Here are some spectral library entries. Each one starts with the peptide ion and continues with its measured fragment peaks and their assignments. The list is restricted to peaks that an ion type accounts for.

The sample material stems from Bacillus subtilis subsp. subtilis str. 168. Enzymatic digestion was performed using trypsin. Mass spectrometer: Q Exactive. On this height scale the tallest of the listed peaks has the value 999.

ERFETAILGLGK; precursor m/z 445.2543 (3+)
102.0554 80 a1
120.0810 308 imm. F
129.1023 362 y1-H2O
130.0863 129 y1-NH3
147.1128 221 y1
186.1236 208 y2-H2O
204.1346 874 y2
286.1503 95 b2
317.2189 240 y3
374.2402 999 y4
415.2051 87 b3-H2O
487.3240 828 y5
562.2635 241 b4
600.4092 232 y6
645.2999 199 b5-H2O
663.3134 282 b5
716.3344 147 b6-H2O
734.3448 721 b6
847.4343 305 b7
Est. probability: 99%

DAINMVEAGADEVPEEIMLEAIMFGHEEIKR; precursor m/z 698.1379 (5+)
101.0721 127 int(AG-CO)
102.0556 352 imm. E
104.0533 269 imm. M
120.0813 315 imm. F
129.0662 114 int(AG)
159.0768 471 a2
175.1190 475 y1
187.0717 460 b2
199.1080 533 int(PE-CO)
201.0866 135 int(EA)
215.1383 116 int(EI-CO)
217.0824 205 int(DE-CO)
217.1373 220 int(IM-CO)
227.1028 907 int(PE)
228.1347 207 int(IN)
243.1338 138 int(EI)
244.0930 224 int(GAD)
245.0768 619 int(DE)
245.1326 133 int(IM)
246.0908 103 int(NM)
300.1562 208 b3
314.1715 110 int(LEA)
315.1306 116 int(AGAD)
316.1142 139 int(ADE)
344.1465 212 int(DEV)
356.1447 999 int(PEE)
373.1350 175 int(GADE)
374.1774 105 int(EIM)
414.1991 142 b4
469.2303 577 int(PEEI)
545.2393 449 b5
600.2711 270 int(PEEIM)
627.2739 103 b6-NH3
644.3099 84 b6
786.9159 150 y13 2+
811.4380 180 y6
868.4652 492 y7
901.4010 73 b9
908.9766 71 y15 2+
973.4929 74 y16 2+
1015.5281 598 y8
1146.5717 743 y9
1259.6595 153 y10
1459.7222 246 y12
1703.8617 304 y14
2172.0896 501 y18
Est. probability: 99%